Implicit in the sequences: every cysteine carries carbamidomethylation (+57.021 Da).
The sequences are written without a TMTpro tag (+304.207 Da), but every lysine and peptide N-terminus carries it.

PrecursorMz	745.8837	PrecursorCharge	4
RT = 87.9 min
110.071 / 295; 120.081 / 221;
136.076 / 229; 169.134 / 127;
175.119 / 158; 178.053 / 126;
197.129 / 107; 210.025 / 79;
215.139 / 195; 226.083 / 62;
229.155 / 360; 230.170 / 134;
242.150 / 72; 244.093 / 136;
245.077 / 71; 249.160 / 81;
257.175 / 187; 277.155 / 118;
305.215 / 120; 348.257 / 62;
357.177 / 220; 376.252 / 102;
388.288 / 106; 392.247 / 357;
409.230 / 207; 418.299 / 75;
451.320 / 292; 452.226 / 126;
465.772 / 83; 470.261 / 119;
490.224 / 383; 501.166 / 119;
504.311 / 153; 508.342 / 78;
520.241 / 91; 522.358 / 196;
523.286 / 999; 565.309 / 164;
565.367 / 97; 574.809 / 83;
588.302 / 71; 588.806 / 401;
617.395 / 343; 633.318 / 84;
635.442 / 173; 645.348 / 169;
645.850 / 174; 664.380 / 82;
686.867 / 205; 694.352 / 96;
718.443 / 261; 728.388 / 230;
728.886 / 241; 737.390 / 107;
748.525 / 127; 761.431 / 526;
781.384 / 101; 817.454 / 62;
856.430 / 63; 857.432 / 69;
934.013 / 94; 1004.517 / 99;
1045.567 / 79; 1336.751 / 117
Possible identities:
* IFHDLDMLTTVQEENEPVIYNR: firm, 99%
Modifications: only the fixed ones
Elemental formula: C126[13C]7H207N31[15N]2O42S
Calculated monoisotopic mass: 2979.4973 Da
Precursor error: +2.8 ppm
Backbone bonds with an ion: 13 of 21
Protein match: Serine beta-lactamase-like protein LACTB, mitochondrial (Lactb, Q9EP89)
Protein's organism: Mus musculus
Stretches of unproven order: H3-D4, T9-E14, N15-E16, Y20-N21
Fragment annotation:
mz,ion
523.286,b6 2+
761.431,y6
588.806,b7 2+
110.071,imm H
136.076,imm Y
120.081,imm F
357.177,internal-VQE
409.230,b4 2+
686.867,b9-H2O 2+
645.850,b8 2+ isotope
645.348,b8 2+
565.309,y4
175.119,y1
452.226,y3
305.215,tag ion
737.390,b10-H2O 2+
1004.517,y8
565.367,b2
465.772,b5 2+
664.380,y5
1045.567,b6
418.299,b1
817.454,b4

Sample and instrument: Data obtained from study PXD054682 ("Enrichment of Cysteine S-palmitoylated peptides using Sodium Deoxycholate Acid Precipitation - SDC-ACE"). Organisms in this study: Acyrthosiphon pisum and Mus musculus. The sample: material: tissue membrane protein fraction (pooled TMT mix of six tissues); tmt channels: kidney, heart, brain, liver, brown adipose tissue, white adipose tissue (2 replicates each), tissue mixture; extract: SDC-ACE enriched de-palmitoylated peptides; method: TMTpro labelling, high pH RP fractionation, Orbitrap Exploris 480, HCD; fraction: high pH fraction 05. The proteins were cleaved with trypsin. Fragmentation method: HCD.